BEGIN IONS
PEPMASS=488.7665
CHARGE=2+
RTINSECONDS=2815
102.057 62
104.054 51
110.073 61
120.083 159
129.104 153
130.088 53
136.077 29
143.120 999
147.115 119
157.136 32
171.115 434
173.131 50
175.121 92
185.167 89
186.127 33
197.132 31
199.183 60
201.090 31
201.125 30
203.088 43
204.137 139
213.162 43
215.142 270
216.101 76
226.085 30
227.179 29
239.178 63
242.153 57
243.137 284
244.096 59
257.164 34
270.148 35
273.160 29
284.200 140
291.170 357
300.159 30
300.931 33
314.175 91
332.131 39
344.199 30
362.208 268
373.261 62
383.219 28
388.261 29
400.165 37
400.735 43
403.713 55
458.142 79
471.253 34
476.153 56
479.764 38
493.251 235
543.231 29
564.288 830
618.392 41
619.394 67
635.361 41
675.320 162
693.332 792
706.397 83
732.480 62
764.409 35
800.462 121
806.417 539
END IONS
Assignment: GLLEAMASGK, probability 0.99
Calculated monoisotopic mass: 975.5059 Da | Matched intensity: 78%
Fragment assignments:
102.057 imm. E
104.054 imm. M
129.104 y1-H2O
130.088 y1-NH3
143.120 a2
147.115 y1
171.115 b2
186.127 y2-H2O
199.183 int(LL-CO)
201.090 int(EA)
203.088 int(AM)
204.137 y2
215.142 int(LE-CO)
216.101 int(ASG)
227.179 int(LL)
243.137 int(LE)
273.160 y3-H2O
284.200 b3
291.170 y3
314.175 int(LEA)
332.131 int(EAM)
344.199 y4-H2O
362.208 y4
403.713 y8++
479.764 prec-H2O++
493.251 y5
564.288 y6
675.320 y7-H2O
693.332 y7
806.417 y8

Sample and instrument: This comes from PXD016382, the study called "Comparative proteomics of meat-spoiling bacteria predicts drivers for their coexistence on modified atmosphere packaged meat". Sample conditions: material: bacterial cells; medium: meat simulation medium; time: exponential growth phase. Digest: trypsin. Spectra from Q Exactive HF-X, fragmentation method HCD.